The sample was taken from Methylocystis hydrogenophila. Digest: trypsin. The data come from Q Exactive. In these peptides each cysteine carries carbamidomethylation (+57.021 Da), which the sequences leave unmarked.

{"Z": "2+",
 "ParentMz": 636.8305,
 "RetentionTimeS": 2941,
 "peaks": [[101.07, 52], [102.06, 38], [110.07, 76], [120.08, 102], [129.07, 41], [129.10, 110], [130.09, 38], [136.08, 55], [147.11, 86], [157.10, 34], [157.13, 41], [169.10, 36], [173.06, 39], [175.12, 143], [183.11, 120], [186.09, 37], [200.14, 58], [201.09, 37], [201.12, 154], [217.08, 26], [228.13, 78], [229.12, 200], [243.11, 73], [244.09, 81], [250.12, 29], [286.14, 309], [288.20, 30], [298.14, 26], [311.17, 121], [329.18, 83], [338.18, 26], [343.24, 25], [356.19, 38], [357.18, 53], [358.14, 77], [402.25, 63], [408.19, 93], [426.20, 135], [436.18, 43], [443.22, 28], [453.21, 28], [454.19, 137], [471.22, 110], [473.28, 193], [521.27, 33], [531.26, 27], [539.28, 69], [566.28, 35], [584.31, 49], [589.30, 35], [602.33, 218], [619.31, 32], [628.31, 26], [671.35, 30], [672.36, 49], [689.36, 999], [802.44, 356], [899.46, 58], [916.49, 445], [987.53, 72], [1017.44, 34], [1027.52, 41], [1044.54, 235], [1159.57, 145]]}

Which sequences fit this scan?
#1 LDGANLSEANLR (prob. 0.99)

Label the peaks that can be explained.
689.36 is y6, 916.49 is y8, 802.44 is y7, 286.14 is b3, 1044.54 is y10, 602.33 is y5, 229.12 is b2, 473.28 is y4, 201.12 is a2, 1159.57 is y11, 175.12 is y1, 454.19 is b5-NH3, 471.22 is b5, 329.18 is a4, 244.09 is int. DGA, 228.13 is int. NL, 358.14 is int. DGAN, 243.11 is int. GAN, 402.25 is y3, 200.14 is int. NL-CO, 899.46 is y8-NH3, 357.18 is b4, 101.07 is int. GA-CO, 584.31 is b6, 1027.52 is y10-NH3, 129.07 is int. GA, 173.06 is int. DG, 102.06 is imm E, 356.19 is int. GANL, 186.09 is int. AN, 201.09 is int. EA, 288.20 is y2, 453.21 is b5-H2O, 443.22 is a5, 217.08 is int. SE